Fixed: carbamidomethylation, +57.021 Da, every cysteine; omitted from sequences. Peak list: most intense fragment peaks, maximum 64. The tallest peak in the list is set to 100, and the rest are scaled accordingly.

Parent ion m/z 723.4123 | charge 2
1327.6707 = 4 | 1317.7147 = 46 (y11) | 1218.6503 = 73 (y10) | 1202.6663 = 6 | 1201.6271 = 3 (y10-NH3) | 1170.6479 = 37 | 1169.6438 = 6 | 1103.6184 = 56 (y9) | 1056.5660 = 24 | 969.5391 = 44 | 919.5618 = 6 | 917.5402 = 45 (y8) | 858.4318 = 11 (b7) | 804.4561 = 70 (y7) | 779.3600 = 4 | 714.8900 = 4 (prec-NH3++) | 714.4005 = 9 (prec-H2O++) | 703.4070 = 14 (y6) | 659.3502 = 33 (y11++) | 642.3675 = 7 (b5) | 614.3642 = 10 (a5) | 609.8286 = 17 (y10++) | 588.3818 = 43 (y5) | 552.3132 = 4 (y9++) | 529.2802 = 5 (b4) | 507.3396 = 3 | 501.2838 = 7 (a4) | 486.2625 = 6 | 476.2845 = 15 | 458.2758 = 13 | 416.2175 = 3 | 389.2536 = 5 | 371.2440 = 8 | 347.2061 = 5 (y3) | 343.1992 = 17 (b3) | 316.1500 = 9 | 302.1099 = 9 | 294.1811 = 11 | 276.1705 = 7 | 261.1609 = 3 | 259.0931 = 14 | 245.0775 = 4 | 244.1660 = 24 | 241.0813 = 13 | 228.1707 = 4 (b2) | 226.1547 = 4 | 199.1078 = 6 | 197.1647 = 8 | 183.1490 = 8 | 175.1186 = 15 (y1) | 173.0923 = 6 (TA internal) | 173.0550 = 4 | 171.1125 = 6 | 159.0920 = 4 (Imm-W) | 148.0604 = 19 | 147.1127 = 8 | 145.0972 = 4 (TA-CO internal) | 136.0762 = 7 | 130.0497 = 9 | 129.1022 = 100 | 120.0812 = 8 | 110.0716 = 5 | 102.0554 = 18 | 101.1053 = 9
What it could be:
1. KVDWLTDKLTAR | confident
Precursor mass error: +4.3 ppm; Intensity explained: 51%; Bonds covered: 9 of 11; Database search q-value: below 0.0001; Protein match: ATP-dependent RNA helicase eIF4A (SMACR_00367, A0A8S8ZRD4); Order taken from the database: K8-L9, T10-A11
Likely also present: KFLSPSSLVAGNPK [z=2] - y1 147.1127, y2 244.1660, b2 276.1705, b3 389.2536, b4 476.2845, y5 486.2625, y10 969.5391, y11 1056.5660, y12 1169.6438

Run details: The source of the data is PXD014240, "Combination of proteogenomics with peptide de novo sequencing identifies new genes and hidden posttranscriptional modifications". Sample from Sordaria macrospora. Sample details: strain: R19027 (wild type); genotype: wild type; genome: PRJNA391581; material: mycelium; time: 7 days; medium: BMM liquid medium; method: trypsin digestion, pH 8. The digestion used trypsin.